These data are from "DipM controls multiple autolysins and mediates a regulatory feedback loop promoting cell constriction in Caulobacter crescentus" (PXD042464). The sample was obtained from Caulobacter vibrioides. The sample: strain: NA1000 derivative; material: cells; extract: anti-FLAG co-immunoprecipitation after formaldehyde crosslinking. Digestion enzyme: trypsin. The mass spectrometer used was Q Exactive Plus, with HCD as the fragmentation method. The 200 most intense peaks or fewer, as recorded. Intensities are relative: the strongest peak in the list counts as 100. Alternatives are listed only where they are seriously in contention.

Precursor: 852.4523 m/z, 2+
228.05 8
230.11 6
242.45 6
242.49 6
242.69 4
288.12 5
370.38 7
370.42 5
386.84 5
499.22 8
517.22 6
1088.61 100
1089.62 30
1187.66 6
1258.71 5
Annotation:
- SAA internal, 230.11
- b3, 288.12
- b6-18, 499.22
- b6, 517.22
- y10, 1088.61
- y10+i, 1089.62
- y11, 1187.66
- y12, 1258.71
Candidate sequences:
1. TGESAAVPLEAFSLVGR: 0.90
PTMs: none; Formula: C75H122N20O25; Matched intensity: 80%; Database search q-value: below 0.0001